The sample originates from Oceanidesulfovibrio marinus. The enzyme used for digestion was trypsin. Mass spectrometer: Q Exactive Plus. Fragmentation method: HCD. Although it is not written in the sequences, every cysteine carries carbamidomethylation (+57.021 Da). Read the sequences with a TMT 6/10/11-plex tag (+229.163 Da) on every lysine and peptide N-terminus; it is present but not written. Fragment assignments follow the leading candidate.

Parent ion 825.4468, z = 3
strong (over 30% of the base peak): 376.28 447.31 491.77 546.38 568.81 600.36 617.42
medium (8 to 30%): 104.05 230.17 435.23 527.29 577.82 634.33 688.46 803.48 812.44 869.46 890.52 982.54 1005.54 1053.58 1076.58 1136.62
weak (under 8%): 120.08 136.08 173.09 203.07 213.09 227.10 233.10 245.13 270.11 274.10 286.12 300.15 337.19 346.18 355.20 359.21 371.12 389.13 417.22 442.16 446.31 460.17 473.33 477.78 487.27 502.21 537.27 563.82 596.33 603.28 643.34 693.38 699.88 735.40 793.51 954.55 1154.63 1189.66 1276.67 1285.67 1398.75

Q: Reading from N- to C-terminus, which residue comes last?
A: Lysine (K).

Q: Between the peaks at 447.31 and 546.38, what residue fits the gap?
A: The separation is 99.07, consistent with valine (V) at residue mass 99.07.

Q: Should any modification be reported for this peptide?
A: No, none to report.

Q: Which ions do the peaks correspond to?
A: y1 +K = 376.28; y2 +A = 447.31; y3 +V = 546.38; y4 +A = 617.42; y5 +A = 688.46; y6 +D = 803.48; y7 +S = 890.52; y8 +D = 1005.54; y9 +A = 1076.58; y10 +L = 1189.66; b1 +E = 359.21; b3 +AG = 487.27; b4 +L = 600.36; b6 +PD = 812.44; b7 +G = 869.46; b8 +I = 982.54; b9 +A = 1053.58; b10 +T = 1154.63; b11 +M = 1285.67; b12 +L = 1398.75; b10-H2O = 1136.62; a8 = 954.55; internal AT = 173.09; internal DS = 203.07; internal PD = 213.09; internal TM = 233.10; internal ML = 245.13; internal PDG = 270.11; internal ADS = 274.10; internal LAD = 300.15; internal TML = 346.18; internal ADSD = 389.13; internal IATM = 417.22; imm M = 104.05; whole tag = 230.17

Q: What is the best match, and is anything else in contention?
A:
* EAGLPDGIATMLADSDAAVAK, probability 99%

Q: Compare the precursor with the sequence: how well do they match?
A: The calculated m/z equals 825.4453; accordingly, the error equals +1.9 ppm.

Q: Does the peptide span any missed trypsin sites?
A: Missed sites: 0.

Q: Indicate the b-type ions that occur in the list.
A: b1, b3, b4, b6, b7, b8, b9, b10, b11 and b12.

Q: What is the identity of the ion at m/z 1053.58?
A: m/z: 1053.58 | Ion: b9 | Description: the first 9 residues (EAGLPDGIA), charge 1+